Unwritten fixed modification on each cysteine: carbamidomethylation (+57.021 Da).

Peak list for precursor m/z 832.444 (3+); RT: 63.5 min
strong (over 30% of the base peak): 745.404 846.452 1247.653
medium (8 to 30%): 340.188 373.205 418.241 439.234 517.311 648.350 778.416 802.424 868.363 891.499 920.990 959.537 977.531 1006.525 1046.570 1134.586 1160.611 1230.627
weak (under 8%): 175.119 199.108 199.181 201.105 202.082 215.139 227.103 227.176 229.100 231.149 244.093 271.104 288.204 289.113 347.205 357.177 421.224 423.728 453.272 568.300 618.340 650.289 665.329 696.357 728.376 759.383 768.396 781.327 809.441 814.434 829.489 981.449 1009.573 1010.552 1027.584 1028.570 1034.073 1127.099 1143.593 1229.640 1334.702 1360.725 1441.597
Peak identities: y1 (175.119), TP internal (199.108), LI-CO internal (199.181), PM-CO internal (201.105), SN internal (202.082), LT internal (215.139), PE internal (227.103), LI internal (227.176), PM internal (229.100), DQ internal (244.093), SNS-H2O internal (271.104), SNS internal (289.113), PEL internal (340.188), y3 (347.205), IDQ internal (357.177), y7++ (373.205), y4 (418.241), b3-H2O (421.224), y8++ (423.728), b3 (439.234), PELI internal (453.272), y5 (517.311), PELID internal (568.300), y6 (648.350), b5 (665.329), PELIDQ internal (696.357), y7-NH3 (728.376), y7 (745.404), b13-H2O++ (759.383), b13++ (768.396), b6 (778.416), y8 (846.452), b7 (891.499), y9 (959.537), b8 (1006.525), y10 (1046.570), b9 (1134.586), y11-NH3 (1143.593), y11 (1160.611), precursor++ (1247.653), b11 (1334.702), y13 (1360.725)
Candidates:
1. KYFPELIDQISNSLTPMVATAR as its M+1 isotope 90%
Theoretical neutral mass: 2493.2937 Da; Matched intensity: 80%

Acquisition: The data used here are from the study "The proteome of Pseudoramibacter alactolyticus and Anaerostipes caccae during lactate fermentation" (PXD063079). Species listed for the study: Anaerostipes caccae and Pseudoramibacter alactolyticus. Protease used: trypsin. Setup: Q Exactive, HCD.